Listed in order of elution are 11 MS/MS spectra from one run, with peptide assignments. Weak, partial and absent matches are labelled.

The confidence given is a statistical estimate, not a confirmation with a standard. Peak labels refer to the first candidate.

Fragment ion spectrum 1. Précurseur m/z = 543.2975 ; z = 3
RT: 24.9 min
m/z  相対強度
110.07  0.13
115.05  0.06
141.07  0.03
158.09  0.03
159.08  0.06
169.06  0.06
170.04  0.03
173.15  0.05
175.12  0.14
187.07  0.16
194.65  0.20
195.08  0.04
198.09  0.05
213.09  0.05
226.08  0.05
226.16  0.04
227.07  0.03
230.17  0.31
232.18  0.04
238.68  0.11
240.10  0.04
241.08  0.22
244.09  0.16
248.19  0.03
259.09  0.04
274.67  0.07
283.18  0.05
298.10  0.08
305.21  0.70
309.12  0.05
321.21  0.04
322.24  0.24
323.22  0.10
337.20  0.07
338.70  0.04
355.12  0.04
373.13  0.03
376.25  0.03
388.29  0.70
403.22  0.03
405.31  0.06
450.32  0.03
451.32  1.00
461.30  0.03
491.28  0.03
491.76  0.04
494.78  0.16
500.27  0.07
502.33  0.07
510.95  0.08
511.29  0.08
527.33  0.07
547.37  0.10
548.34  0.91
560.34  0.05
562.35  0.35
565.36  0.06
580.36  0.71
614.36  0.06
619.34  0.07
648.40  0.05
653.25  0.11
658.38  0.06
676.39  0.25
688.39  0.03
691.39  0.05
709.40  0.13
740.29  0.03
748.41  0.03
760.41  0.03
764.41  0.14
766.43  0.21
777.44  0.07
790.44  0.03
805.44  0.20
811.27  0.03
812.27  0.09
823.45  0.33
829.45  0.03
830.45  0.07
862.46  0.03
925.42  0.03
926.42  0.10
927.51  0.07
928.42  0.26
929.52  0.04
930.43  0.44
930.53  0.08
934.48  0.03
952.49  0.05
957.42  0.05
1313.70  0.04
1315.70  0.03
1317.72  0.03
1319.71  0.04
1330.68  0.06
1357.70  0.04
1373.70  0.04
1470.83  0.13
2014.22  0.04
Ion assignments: 451.32: y1 +K(+304.21); 226.16: y1^2; 580.36: y2 +E; 709.40: y3 +E; 766.43: y4 +G; 823.45: y5 +G; 952.49: y6 +E; 548.34: b2 +K(+304.21)D; 274.67: b2^2; 676.39: b3 +Q; 338.70: b3^2; 805.44: b4 +E; 403.22: b4^2; 862.46: b5 +G; 562.35: y2-18; 691.39: y3-18; 748.41: y4-18; 934.48: y6-18; 658.38: b3-18; 405.31: a1; 648.40: a3; 777.44: a4; 226.08: int. EGG-18; 244.09: int. EGG; 355.12: int. DQE-18; 373.13: int. DQE; 305.21: intact tag
Assignment: K(+304.21)DQEGGEEK(+304.21), 0.95
Intensity explained: 47% | Precursor neutral mass: 1626.871 Da

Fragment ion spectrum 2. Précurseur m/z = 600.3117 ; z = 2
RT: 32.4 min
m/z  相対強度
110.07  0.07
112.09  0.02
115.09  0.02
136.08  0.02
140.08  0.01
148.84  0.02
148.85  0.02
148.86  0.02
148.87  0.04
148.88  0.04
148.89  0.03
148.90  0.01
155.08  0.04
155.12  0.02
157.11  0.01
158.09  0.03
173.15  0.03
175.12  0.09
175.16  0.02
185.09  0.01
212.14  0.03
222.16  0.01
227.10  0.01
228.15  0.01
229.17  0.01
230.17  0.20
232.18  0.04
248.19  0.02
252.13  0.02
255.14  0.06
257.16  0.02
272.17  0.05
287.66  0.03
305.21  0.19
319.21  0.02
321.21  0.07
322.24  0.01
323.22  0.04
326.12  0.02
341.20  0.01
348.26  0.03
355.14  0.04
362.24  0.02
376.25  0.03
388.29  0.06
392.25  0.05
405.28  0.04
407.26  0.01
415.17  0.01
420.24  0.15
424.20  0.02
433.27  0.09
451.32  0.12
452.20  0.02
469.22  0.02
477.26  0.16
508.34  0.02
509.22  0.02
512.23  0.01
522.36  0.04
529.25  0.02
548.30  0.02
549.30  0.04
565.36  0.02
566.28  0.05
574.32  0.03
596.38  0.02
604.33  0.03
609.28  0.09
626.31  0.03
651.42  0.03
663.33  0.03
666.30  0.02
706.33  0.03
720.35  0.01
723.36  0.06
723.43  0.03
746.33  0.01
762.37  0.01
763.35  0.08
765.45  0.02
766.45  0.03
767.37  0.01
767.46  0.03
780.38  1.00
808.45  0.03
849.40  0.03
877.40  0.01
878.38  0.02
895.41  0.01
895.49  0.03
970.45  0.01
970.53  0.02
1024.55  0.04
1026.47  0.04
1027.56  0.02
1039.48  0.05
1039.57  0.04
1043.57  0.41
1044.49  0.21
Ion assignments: 175.12: y1 +R; 272.17: y2 +P; 529.25: y4 +PC(+57.02); 626.31: y5 +P; 723.36: y6 +P; 780.38: y7 +G; 420.24: b1 +(+304.21)-N(+0.98); 477.26: b2 +G; 574.32: b3 +P; 157.11: y1-18; 158.09: y1-17; 255.14: y2-17; 415.17: y3-17; 512.23: y4-17; 609.28: y5-17; 706.33: y6-17; 763.35: y7-17; 392.25: a1; 252.13: int. GPP; 355.14: int. PPC(+57.02); 452.20: int. PPPC(+57.02); 112.09: R-17 immonium; 305.21: intact tag
Assignment: (+304.21)-N(+0.98)GPPPC(+57.02)PR, 0.99
Intensity explained: 44% | Precursor neutral mass: 1198.609 Da

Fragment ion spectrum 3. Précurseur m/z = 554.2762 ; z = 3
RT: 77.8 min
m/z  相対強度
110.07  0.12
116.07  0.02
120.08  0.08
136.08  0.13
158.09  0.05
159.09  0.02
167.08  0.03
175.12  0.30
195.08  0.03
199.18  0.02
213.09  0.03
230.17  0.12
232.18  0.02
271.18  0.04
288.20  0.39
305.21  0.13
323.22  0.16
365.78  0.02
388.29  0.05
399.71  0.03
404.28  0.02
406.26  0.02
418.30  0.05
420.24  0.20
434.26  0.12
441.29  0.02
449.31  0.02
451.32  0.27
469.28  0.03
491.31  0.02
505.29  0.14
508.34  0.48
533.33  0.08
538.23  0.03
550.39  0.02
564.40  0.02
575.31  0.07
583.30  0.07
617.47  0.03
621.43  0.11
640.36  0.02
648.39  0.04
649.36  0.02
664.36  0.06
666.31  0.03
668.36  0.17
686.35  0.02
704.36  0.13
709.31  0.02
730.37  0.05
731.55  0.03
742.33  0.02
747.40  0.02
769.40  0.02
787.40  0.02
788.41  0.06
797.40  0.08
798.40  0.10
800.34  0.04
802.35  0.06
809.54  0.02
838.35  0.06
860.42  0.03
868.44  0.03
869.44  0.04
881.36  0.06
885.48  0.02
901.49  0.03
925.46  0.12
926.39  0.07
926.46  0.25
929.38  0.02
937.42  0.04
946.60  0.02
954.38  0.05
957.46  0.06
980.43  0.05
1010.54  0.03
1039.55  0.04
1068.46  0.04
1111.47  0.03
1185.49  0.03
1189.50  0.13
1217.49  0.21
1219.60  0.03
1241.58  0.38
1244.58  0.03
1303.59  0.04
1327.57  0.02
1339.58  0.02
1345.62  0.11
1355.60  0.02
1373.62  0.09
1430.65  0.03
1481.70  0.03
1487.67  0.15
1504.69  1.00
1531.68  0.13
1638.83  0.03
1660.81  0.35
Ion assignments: 175.12: y1 +R; 288.20: y2 +L; 575.31: y5 +ASE; 704.36: y6 +E; 1241.58: y11; 420.24: b1 +(+304.21)-D; 533.33: b2 +L; 664.36: b3 +M; 957.46: b6 +VGD(+21.98); 1244.58: b9 +EAS; 1373.62: b10 +E; 158.09: y1-17; 271.18: y2-17; 686.35: y6-18; 881.36: y8-17; 980.43: y9-17; 1111.47: y10-17; 1355.60: b10-18; 1345.62: a10; 1660.81: precursor; 305.21: intact tag
Assignment: (+304.21)-DLMVGDEASELR with a sodium ion in place of a proton (+21.982 Da); the site is not settled, 0.90
Precursor neutral mass: 1659.807 Da

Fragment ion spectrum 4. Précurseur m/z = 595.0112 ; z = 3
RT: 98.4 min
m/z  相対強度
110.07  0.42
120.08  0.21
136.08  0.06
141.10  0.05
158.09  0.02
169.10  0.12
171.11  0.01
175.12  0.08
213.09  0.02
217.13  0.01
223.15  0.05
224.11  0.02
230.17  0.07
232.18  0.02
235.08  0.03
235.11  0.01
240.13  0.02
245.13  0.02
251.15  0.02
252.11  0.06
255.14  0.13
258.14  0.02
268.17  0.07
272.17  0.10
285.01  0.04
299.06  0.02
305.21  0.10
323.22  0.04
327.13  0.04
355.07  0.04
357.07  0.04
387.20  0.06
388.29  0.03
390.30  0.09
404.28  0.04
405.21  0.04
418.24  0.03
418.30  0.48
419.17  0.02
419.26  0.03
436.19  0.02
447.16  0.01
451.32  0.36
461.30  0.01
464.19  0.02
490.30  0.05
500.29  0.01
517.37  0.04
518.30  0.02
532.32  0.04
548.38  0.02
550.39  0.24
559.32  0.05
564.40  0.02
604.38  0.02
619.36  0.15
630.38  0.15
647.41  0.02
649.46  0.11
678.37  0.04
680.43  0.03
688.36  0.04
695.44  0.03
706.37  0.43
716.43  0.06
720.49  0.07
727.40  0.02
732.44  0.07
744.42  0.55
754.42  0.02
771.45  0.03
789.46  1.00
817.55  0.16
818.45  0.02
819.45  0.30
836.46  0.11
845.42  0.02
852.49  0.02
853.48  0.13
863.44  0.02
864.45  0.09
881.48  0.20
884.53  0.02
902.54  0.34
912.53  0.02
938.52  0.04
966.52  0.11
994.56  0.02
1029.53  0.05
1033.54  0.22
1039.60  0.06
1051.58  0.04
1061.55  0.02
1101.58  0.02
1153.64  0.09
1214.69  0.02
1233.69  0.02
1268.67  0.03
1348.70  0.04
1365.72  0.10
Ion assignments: 175.12: y1 +R; 272.17: y2 +P; 532.32: y4 +FI; 619.36: y5 +S; 732.44: y6 +I; 789.46: y7 +G; 902.54: y8 +I; 1039.60: y9 +H; 1153.64: y10 +N; 1268.67: y11 +N(+0.98); 1365.72: y12 +P; 418.30: b1 +(+304.21)-L; 630.38: b3 +PN(+0.98); 744.42: b4 +N; 881.48: b5 +H; 994.56: b6 +I; 1051.58: b7 +G; 158.09: y1-17; 255.14: y2-17; 771.45: y7-18; 884.53: y8-18; 1348.70: y12-17; 727.40: b4-17; 864.45: b5-17; 1233.69: b9-18; 390.30: a1; 716.43: a4; 853.48: a5; 171.11: int. IG; 213.09: int. PN(+0.98); 223.15: int. HI-28; 224.11: int. NH-28; 235.11: int. SF; 240.13: int. GIS-18; 251.15: int. HI; 252.11: int. NH; 258.14: int. GIS; 327.13: int. PN(+0.98)N; 405.21: int. GISF; 464.19: int. PN(+0.98)NH; 110.07: H immonium; 120.08: F immonium; 305.21: intact tag
Assignment: (+304.21)-LPN(+0.98)NHIGISFIPR, 0.95
Intensity explained: 59% | Precursor neutral mass: 1782.012 Da

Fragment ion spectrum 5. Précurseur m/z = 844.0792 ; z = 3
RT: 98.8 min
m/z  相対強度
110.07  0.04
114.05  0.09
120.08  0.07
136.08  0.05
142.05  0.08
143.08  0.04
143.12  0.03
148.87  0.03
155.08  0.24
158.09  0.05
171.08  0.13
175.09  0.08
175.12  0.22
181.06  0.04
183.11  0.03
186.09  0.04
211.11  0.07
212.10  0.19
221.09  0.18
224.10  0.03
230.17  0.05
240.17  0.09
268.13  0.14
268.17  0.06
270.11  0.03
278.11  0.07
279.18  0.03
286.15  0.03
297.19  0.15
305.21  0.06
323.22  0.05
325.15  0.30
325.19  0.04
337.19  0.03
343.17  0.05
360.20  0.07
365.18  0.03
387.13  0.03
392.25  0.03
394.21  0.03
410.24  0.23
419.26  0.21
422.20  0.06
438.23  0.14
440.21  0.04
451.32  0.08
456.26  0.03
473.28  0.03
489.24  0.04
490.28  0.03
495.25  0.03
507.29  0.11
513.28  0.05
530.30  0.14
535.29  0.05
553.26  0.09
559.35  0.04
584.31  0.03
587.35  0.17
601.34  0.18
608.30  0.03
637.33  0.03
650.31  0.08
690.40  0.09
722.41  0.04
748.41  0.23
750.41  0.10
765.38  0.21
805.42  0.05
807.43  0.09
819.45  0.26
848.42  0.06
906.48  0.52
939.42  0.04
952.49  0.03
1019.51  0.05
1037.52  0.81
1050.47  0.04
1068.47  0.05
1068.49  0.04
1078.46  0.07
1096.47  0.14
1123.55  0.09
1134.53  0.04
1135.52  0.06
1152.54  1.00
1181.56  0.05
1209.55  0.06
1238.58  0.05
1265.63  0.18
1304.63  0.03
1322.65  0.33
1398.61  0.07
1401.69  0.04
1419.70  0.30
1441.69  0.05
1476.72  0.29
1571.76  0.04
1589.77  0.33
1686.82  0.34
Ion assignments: 175.12: y1 +R; 490.28: y4 +AML; 690.40: y6 +TV; 805.42: y7 +D; 952.49: y8 +F; 1123.55: y10 +GN; 1238.58: y11 +D; 1398.61: y12 +C(+57.02); 419.26: b1 +(+304.21)-N; 587.35: b3 +PA; 750.41: b4 +Y; 807.43: b5 +G; 158.09: y1-17; 337.19: y6-17^2; 394.21: y7-18^2; 559.35: a3; 722.41: a4; 120.08: F immonium; 136.08: Y immonium; 305.21: intact tag
Assignment: (+304.21)-NPAYGPNIC(+57.02)DGNFDTVAMLR via the M+1 peak, 0.90
Intensity explained: 14% | Precursor neutral mass: 2529.216 Da (M+1 peak)

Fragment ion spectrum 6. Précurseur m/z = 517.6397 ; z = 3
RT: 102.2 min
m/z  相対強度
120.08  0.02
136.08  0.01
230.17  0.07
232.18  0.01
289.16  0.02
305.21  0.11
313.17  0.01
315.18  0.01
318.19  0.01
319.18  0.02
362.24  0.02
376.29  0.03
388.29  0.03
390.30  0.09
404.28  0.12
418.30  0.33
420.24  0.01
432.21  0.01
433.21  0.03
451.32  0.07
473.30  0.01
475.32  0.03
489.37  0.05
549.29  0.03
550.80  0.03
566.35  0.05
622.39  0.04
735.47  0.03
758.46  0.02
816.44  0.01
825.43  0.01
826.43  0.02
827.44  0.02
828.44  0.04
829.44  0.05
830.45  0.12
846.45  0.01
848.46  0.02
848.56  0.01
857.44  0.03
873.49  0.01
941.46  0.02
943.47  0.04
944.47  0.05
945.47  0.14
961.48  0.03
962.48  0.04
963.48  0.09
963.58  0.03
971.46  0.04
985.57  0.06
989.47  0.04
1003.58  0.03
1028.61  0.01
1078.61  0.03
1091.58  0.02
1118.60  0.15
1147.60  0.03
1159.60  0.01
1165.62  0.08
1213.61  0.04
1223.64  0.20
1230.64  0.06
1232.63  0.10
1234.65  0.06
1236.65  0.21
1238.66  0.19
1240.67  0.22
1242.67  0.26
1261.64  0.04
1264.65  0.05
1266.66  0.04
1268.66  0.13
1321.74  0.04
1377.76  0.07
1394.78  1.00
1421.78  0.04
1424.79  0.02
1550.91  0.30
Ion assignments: 451.32: y1 +K(+304.21); 566.35: y2 +D; 816.44: y4 +ID(+21.98); 362.24: b1 +(+304.21)-G; 475.32: b2 +L; 622.39: b3 +F; 735.47: b4 +I; 848.56: b5 +I; 985.57: b6 +D(+21.98); 1550.91: precursor; 120.08: F immonium; 305.21: intact tag
Assignment: (+304.21)-GLFIIDDK(+304.21), carrying a sodium ion in place of a proton (+21.982 Da) at an undetermined site, 0.40
Precursor neutral mass: 1549.897 Da

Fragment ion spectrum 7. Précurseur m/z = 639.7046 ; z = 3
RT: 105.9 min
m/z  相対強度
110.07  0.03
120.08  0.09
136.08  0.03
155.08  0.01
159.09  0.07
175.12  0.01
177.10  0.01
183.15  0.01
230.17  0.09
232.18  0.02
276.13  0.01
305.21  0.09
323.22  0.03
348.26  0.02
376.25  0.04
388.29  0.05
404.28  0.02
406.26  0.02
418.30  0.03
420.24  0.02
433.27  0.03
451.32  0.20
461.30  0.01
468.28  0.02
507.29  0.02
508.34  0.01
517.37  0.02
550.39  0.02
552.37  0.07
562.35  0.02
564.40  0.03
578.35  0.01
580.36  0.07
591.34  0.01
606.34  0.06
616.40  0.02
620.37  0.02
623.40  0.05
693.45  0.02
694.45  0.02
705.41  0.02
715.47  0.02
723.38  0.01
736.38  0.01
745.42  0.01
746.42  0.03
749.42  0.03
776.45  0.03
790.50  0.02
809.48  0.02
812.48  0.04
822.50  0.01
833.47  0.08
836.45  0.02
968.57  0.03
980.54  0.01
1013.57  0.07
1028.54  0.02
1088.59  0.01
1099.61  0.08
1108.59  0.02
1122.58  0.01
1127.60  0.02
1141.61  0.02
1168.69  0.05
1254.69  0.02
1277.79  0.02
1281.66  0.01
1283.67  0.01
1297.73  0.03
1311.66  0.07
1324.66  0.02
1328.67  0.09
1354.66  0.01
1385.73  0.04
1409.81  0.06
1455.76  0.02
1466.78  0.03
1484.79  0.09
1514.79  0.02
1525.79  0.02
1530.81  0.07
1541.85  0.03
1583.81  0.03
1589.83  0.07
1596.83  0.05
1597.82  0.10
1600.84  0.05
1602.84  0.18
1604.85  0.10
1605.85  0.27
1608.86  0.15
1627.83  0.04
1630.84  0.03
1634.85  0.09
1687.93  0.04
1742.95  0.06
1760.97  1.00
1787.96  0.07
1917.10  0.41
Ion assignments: none
Assignment: not identified
Precursor neutral mass: 1916.092 Da

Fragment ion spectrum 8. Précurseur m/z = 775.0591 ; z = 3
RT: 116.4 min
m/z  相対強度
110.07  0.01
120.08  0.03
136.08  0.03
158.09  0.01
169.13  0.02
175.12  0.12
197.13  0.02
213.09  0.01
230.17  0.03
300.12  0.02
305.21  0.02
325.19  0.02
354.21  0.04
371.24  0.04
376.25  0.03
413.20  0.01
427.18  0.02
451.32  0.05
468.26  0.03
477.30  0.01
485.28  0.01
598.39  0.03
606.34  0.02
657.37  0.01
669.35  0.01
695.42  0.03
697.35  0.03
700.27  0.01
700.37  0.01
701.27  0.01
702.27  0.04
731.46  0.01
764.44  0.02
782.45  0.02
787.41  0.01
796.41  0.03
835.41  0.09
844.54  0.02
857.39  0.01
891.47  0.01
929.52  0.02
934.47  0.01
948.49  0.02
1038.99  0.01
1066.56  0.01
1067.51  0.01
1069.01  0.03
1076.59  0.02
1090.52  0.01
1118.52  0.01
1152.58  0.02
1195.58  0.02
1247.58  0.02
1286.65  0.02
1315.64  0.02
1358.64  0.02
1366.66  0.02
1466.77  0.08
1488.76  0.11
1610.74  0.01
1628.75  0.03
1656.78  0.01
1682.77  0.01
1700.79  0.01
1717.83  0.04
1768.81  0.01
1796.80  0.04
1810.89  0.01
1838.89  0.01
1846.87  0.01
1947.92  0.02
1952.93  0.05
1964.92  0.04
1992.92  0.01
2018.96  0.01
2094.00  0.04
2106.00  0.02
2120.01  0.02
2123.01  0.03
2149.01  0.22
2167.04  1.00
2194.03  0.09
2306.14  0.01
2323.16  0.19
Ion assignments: 175.12: y1 +R; 371.24: y3 +PV; 485.28: y4 +N; 695.42: y6 +PL; 782.45: y7 +S; 929.52: y8 +F; 1076.59: y9 +F; 1466.77: y12 +IYN; 1717.83: y14 +ND(+21.98); 1846.87: y15 +E; 1947.92: y16 +T; 376.25: b1 +(+304.21)-A; 477.30: b2 +T; 606.34: b3 +E; 857.39: b5 +ND(+21.98); 1247.58: b8 +IYN; 1628.75: b11 +FFS; 1838.89: b13 +PL; 1952.93: b14 +N; 158.09: y1-17; 354.21: y3-17; 468.26: y4-17; 764.44: y7-18; 1700.79: y14-17; 1610.74: b11-18; 1810.89: a13; 2323.16: precursor; 325.19: int. PLN; 120.08: F immonium; 136.08: Y immonium; 305.21: intact tag
Assignment: (+304.21)-ATENDIYNFFSPLNPVR plus a sodium ion in place of a proton (+21.982 Da), site not determined, 0.90
Precursor neutral mass: 2322.155 Da

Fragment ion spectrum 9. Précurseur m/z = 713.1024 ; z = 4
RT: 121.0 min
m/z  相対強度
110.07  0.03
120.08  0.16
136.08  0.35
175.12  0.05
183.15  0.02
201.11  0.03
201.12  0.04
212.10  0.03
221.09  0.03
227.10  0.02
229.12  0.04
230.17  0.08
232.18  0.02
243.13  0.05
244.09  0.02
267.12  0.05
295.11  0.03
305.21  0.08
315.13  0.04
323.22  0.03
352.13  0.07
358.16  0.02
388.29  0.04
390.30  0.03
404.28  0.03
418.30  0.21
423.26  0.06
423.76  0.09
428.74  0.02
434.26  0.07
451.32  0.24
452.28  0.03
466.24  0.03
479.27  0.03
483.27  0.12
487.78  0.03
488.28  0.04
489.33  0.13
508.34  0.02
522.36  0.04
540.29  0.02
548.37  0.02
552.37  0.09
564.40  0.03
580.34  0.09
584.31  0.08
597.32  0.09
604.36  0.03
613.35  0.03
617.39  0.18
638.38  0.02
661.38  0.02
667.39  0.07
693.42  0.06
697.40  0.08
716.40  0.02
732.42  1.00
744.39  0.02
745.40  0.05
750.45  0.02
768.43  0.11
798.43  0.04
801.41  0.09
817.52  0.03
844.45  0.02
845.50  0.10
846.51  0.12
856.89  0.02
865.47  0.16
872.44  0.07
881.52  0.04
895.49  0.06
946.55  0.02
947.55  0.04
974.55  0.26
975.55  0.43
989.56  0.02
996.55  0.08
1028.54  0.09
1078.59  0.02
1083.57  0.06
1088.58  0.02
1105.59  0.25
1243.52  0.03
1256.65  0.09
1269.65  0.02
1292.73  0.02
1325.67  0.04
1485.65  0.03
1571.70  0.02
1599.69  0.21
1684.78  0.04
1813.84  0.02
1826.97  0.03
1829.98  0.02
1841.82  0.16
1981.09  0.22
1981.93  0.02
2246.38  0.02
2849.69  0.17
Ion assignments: 451.32: y1 +K(+304.21); 552.37: y2 +T; 667.39: y3 +D; 798.43: y4 +M; 895.49: y5 +P; 434.26: b1 +(+304.21)-E; 597.32: b2 +Y; 744.39: b3 +F; 801.41: b4 +G; 872.44: b5 +A; 1243.52: b8 +FGE(+37.95); 1485.65: b10 +IE; 1599.69: b11 +N; 1841.82: b13 +IE; 1813.84: y13-17; 716.40: a3; 844.45: a5; 1571.70: a11; 120.08: F immonium; 136.08: Y immonium; 305.21: intact tag
Assignment: (+304.21)-EYFGAFGEIENIELPMDTK(+304.21) with a calcium ion in place of two protons (+37.947 Da) (unlocalised), 0.90
Precursor neutral mass: 2848.380 Da

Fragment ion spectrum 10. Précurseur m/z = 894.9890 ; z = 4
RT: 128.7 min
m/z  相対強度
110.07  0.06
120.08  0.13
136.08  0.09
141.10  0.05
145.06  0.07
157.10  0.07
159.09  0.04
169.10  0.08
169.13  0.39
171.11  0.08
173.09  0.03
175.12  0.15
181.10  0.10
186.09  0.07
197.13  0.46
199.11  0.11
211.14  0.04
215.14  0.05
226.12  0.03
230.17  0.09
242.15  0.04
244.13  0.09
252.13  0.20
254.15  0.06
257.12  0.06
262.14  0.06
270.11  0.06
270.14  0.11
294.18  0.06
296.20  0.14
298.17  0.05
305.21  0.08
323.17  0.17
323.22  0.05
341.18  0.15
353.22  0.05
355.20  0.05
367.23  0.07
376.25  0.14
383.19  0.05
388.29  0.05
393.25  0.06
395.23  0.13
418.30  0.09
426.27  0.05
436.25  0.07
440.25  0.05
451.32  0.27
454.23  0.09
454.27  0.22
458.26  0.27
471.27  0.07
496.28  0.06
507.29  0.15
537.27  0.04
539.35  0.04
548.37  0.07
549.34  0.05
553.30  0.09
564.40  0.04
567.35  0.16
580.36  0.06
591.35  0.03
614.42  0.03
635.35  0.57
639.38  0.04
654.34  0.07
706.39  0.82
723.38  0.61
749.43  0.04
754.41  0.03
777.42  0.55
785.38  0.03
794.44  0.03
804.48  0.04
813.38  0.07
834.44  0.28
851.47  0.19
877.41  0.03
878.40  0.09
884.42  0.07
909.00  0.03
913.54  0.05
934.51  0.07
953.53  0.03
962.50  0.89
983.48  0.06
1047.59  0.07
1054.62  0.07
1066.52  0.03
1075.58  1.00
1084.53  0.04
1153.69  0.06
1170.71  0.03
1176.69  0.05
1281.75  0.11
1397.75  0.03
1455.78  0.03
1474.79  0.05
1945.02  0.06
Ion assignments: 262.14: y3 +VGS; 458.26: y5 +PV; 953.53: y10; 376.25: b1 +(+304.21)-A; 507.29: b2 +M; 635.35: b3 +Q; 706.39: b4 +A; 777.42: b5 +A; 834.44: b6 +G; 962.50: b7 +Q; 1075.58: b8 +I; 145.06: y2-18; 244.13: y3-18; 440.25: y5-18; 1397.75: b12-18; 749.43: a5; 934.51: a7; 1047.59: a8; 242.15: int. GLA; 252.13: int. PAT-18; 257.12: int. AGQ; 270.11: int. PDG; 270.14: int. PAT; 296.20: int. VPV; 298.17: int. VTP; 341.18: int. PATA; 353.22: int. PVVG; 383.19: int. PDGL; 393.25: int. PVPV; 395.23: int. PTPV; 454.23: int. PDGLA; 454.27: int. PATAL; 549.34: int. PVPVVG; 553.30: int. PDGLAV; 567.35: int. PATALL; 591.35: int. PTPVPV; 305.21: intact tag
Assignment: (+304.21)-AMQAAGQIPATALLPTMTPDGLAVTPTPVPVVGS, 0.90
Intensity explained: 56% | Precursor neutral mass: 3575.927 Da | Specificity: one end was not made by the enzyme

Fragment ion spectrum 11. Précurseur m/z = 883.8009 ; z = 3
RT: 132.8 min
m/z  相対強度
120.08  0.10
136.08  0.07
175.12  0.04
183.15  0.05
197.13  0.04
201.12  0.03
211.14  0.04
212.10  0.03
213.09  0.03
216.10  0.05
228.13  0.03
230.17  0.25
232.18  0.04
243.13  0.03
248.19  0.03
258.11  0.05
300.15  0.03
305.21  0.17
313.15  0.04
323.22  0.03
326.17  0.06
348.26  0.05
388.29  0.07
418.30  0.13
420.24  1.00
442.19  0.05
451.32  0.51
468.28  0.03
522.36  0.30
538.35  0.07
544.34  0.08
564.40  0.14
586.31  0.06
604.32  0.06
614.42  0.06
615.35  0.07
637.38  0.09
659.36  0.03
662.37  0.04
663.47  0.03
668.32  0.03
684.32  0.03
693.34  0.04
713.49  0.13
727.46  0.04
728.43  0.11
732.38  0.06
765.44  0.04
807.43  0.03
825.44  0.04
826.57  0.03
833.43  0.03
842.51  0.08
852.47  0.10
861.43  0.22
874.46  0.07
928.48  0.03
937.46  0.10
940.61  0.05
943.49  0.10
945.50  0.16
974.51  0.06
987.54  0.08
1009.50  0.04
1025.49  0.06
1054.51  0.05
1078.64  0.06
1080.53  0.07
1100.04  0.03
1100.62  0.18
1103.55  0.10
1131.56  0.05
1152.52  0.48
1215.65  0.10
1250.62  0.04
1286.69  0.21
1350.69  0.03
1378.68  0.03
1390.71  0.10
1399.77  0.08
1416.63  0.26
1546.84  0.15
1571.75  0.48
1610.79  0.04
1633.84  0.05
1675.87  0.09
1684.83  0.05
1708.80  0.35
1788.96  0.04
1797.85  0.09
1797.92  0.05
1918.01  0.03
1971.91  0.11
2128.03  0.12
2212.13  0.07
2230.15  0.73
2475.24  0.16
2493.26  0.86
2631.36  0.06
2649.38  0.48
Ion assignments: 451.32: y1 +K(+304.21); 522.36: y2 +A; 637.38: y3 +D; 765.44: y4 +Q; 852.47: y5 +S; 1078.64: y7 +IL; 1215.65: y8 +D(+21.98); 1286.69: y9 +A; 1399.77: y10 +I; 1546.84: y11 +F; 1675.87: y12 +E; 1788.96: y13 +L; 1918.01: y14 +E; 2230.15: y17 +PSQ; 420.24: b1 +(+304.21)-D; 604.32: b3 +PS; 732.38: b4 +Q; 861.43: b5 +E; 974.51: b6 +L; 1103.55: b7 +E; 1250.62: b8 +F; 1571.75: b11 +IAD(+21.98); 1684.83: b12 +I; 1797.92: b13 +L; 2128.03: b16 +SQD; 2212.13: y17-18; 586.31: b3-18; 833.43: a5; 2649.38: precursor; 201.12: int. LS; 216.10: int. SQ; 243.13: int. EL; 258.11: int. QE; 313.15: int. PSQ; 442.19: int. PSQE; 684.32: int. PSQELE; 120.08: F immonium; 305.21: intact tag
Assignment: (+304.21)-DPSQELEFIADILSQDAK(+304.21) with a sodium ion in place of a proton (+21.982 Da); the site is not settled, 0.90
Precursor neutral mass: 2648.381 Da

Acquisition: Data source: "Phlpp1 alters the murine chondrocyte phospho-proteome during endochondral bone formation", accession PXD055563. The origin of the sample is Mus musculus. Recorded for this sample: material: chondrocytes; extract: total protein (unenriched); fraction: 01. Peptides were generated by digestion with trypsin. Instrument | Orbitrap Fusion Lumos.